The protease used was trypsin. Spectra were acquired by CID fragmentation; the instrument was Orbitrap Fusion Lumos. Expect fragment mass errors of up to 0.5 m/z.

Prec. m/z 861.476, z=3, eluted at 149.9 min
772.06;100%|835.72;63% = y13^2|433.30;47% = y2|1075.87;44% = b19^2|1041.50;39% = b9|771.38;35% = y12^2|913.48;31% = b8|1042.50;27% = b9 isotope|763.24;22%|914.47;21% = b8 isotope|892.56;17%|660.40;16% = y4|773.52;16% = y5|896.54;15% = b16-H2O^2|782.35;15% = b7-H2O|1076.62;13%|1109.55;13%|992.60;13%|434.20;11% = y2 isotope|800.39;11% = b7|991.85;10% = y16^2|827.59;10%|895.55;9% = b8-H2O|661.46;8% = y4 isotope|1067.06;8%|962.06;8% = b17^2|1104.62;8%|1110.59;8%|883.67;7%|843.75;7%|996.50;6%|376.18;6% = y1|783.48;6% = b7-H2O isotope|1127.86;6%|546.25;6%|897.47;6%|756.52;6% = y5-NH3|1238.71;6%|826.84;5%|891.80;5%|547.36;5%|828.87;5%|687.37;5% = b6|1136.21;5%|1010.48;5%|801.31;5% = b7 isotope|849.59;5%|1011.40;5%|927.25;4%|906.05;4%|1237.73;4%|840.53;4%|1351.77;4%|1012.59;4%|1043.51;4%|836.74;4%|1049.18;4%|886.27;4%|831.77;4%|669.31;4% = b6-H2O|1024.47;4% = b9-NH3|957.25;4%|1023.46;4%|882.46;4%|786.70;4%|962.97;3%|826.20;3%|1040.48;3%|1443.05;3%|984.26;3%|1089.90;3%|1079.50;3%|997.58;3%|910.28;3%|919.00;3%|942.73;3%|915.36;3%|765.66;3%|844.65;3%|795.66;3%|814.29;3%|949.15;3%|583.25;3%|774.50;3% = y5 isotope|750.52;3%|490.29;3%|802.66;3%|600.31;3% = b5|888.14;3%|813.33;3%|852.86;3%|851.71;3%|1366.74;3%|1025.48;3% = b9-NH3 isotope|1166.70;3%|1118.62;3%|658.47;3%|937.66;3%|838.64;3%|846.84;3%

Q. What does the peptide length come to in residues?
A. It has 21 residues.

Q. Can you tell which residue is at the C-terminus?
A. Lysine, written K.

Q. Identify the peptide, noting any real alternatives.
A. EVEEISLLQPQVEESVLNLGK[TMT6plex] (very high, 99%)

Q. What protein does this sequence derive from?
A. Nucleolar protein 56 (NOP56, O00567), residues 21 to 41.

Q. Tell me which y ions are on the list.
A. y1, y2, y4, y5, y12, y13 and y16.

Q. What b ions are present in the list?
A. b5, b6, b7, b8, b9, b17 and b19.